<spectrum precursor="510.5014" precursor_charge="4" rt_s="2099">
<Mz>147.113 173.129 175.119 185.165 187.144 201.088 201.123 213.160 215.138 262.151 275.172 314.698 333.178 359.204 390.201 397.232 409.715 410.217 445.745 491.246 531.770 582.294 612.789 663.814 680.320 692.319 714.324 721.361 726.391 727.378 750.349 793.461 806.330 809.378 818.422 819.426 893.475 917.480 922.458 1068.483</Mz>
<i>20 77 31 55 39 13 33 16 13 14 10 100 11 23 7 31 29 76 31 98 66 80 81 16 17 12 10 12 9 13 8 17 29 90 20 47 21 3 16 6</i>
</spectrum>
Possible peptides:
1. TPLTQATEEGHFSAVHGEK - fairly confident
Modifications: none; Formula: C88H135N25O31; Calculated mass: 2037.9756 Da; Backbone bonds with an ion: 5 of 18; Source protein: Retroelement silencing factor 1 (Resf1, Q5DTW7); Organism: Mus musculus
Annotation:
147.113,y1
333.178,y3
663.814,y12++
714.324,y13++
727.378,y7

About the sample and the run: Species of origin: Mus musculus. Conditions of this sample: material: nuclear extract; extract: GFP-trap immunoprecipitate. Digested with trypsin. Measured on Q Exactive HF-X (HCD).